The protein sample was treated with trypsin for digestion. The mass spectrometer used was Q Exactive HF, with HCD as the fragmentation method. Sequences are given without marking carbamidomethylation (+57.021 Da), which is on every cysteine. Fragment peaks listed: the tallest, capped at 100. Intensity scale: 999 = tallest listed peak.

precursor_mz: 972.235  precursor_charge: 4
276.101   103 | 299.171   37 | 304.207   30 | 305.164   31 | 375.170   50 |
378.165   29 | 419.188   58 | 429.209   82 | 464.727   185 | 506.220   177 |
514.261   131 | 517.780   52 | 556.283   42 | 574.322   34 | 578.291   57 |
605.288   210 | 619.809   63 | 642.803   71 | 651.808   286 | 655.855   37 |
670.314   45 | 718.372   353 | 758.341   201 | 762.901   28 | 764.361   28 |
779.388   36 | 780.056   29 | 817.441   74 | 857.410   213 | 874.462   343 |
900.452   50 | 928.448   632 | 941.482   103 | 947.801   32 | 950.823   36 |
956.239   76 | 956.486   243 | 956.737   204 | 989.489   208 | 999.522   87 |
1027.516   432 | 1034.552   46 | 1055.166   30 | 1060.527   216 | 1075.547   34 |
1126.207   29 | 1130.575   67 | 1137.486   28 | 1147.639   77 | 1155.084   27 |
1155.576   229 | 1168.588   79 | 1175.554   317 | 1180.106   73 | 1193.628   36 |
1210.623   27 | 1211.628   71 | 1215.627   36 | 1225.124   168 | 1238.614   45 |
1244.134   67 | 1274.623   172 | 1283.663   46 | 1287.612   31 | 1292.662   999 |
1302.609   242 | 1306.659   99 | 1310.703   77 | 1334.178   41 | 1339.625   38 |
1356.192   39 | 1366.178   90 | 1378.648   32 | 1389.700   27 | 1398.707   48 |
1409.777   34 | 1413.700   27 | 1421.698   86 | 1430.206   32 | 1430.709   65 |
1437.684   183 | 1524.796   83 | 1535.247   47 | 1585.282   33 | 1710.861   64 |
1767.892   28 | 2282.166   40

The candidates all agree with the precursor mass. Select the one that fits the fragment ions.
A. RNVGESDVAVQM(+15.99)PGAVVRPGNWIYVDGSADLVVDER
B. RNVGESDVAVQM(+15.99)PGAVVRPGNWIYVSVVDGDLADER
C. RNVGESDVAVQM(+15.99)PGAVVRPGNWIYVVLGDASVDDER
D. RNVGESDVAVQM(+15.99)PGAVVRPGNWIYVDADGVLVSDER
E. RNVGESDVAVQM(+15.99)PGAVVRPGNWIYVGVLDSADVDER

Option D.

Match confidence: confident
Peak labels: int(QM(+15.99)) (276.101), int(AVQ) (299.171), int(VQM(+15.99)) (375.170), int(YVD) (378.165), y3 (419.188), b8++ (429.209), b9++ (464.727), y4 (506.220), b10++ (514.261), b5 (556.283), b11++ (578.291), y5 (605.288), b12-H2O++ (642.803), b12++ (651.808), y6 (718.372), b7 (758.341), b15++ (764.361), b22+++ (779.388), y7 (817.441), b8 (857.410), y8 (874.462), a9 (900.452), b9 (928.448), b18++ (941.482), parent-CH4SO++++ (956.239), parent-CH4SO++++ 13C (956.486), parent-CH4SO++++ 13C2 (956.737), y9 (989.489), a10 (999.522), b10 (1027.516), y10 (1060.527), b21++ (1075.547), y20++ (1130.575), b11 (1155.576), b22++ (1168.588), y11 (1175.554), y21++ (1180.106), y22++ (1215.627), b23++ (1225.124), b12-CH4SO (1238.614), y23++ (1244.134), y12 (1274.623), y24-H2O++ (1283.663), y24++ (1292.662), b12 (1302.609), b24++ (1306.659), y25-CH4SO++ (1334.178), b25++ (1356.192), y25++ (1366.178), b26++ (1413.700), y26-NH3++ (1421.698), y26++ (1430.206), y26++ 13C (1430.709), y13 (1437.684), b29++ (1535.247)